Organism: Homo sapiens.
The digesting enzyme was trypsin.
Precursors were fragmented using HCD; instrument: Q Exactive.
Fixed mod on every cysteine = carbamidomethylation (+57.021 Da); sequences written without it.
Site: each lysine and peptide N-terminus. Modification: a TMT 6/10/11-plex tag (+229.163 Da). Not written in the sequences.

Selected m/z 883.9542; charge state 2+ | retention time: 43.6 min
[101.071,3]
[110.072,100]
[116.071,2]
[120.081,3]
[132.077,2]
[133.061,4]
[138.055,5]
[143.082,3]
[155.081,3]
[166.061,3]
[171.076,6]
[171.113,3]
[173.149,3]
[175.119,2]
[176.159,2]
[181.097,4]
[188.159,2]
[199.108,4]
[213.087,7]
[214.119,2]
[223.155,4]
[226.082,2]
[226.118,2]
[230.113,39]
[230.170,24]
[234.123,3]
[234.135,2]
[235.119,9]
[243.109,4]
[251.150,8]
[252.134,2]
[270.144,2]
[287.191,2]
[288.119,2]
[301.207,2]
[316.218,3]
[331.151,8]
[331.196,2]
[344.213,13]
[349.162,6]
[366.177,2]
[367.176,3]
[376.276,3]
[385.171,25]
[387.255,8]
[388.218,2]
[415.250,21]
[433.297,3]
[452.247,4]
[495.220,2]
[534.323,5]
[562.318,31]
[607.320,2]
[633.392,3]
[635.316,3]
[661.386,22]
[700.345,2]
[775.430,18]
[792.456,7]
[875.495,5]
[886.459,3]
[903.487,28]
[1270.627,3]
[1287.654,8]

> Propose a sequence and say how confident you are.
NAFVNQPTADLHPN
Estimated probability: 0.99
Runners-up: n/a

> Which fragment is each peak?
101.071: imm(Q)
110.072: imm(H)
120.081: imm(F)
133.061: y1
171.113: internal PT-CO
181.097: internal PT-H2O
199.108: internal PT
213.087: y2-NH3
214.119: internal VN
223.155: internal LH-CO
226.118: internal QP
230.113: y2
230.170: cleaved tag
235.119: internal HP
243.109: internal NQ
251.150: internal LH
252.134: internal PTA-H2O
270.144: internal PTA
288.119: internal TAD
316.218: a1
344.213: b1
349.162: y3-H2O
366.177: internal DLH
367.176: y3
385.171: internal PTAD
387.255: a2
415.250: b2
534.323: a3
562.318: b3
633.392: a4
635.316: internal PTADLH
661.386: b4
775.430: b5
875.495: a6
886.459: b6-NH3
903.487: b6
1270.627: b10-NH3
1287.654: b10